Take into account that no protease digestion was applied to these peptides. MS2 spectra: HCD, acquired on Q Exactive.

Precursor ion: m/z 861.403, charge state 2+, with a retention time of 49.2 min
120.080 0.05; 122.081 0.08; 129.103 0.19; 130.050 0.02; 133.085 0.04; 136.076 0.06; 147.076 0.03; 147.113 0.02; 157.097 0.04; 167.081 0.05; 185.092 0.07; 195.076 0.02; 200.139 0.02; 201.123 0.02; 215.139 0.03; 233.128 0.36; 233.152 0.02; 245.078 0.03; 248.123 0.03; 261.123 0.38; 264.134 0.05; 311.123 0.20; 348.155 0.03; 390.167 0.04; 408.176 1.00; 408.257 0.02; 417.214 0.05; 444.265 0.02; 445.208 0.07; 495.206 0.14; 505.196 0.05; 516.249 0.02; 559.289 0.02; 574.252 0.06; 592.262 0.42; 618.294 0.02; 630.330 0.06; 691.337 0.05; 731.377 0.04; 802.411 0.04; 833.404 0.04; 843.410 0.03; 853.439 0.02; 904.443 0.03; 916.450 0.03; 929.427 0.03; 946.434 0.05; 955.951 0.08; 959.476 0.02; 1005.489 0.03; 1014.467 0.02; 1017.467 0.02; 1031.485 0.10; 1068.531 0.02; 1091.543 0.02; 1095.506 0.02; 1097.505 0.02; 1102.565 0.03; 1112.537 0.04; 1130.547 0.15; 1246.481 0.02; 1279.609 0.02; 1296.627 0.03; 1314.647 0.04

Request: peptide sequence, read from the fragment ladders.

For precursor m/z 861.403 and charge 2+: neutral mass 1720.791 Da.

y ions, from the C-terminus, starting at water plus a proton (19.018):
y2 311.123: +292.105 = a gap that could be E + Y
y3 408.176: +97.053 = P
y4 495.206: +87.030 = S
y5 592.262: +97.056 = P
y6 691.337: +99.075 = V
The whole peptide (MH+) lies 1030.46 above the last y ion, matching a gap that this step does not resolve

b series | from N-terminus | start H+ (1.007):
b? 444.265: +443.258 = a gap that this step does not resolve
b? 559.289: +115.024 = D
b? 630.330: +71.041 = A
b? 731.377: +101.047 = T
b? 802.411: +71.034 = A
b? 916.450: +114.039 = N
b? 1031.485: +115.035 = D
b? 1130.547: +99.062 = V
b? 1314.647: +184.100 = a gap that could be P + S
Going from the last b ion to the whole peptide (MH+ minus water): 389.14 = a gap that this step does not resolve

Sequence with mass gaps: [443.258]DATANDVPSP[292.105].

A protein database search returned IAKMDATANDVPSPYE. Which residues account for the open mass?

IAKM weighs 443.257, for the gap of 443.258.
YE weighs 292.106, for the gap of 292.105.
Total: 1720.798 Da calculated, 1720.791 Da from the precursor.

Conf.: 0.99
Peak annotations:
| m/z | ion |
|---|---|
| 130.05 | y1-H2O |
| 136.08 | imm Y |
| 157.10 | internal PS-CO |
| 167.08 | internal PS-H2O |
| 185.09 | internal PS |
| 200.14 | internal AK |
| 233.13 | internal PY-CO |
| 261.12 | internal PY |
| 311.12 | y2 |
| 348.16 | internal SPY |
| 390.17 | y3-H2O |
| 408.18 | y3 |
| 444.27 | b4 |
| 445.21 | internal PSPY |
| 495.21 | y4 |
| 516.25 | b10²⁺ |
| 559.29 | b5 |
| 574.25 | y5-H2O |
| 592.26 | y5 |
| 630.33 | b6 |
| 691.34 | y6 |
| 731.38 | b7 |
| 802.41 | b8 |
| 916.45 | b9 |
| 1014.47 | b10-NH3 |
| 1031.49 | b10 |
| 1112.54 | b11-H2O |
| 1130.55 | b11 |
| 1296.63 | b13-H2O |
| 1314.65 | b13 |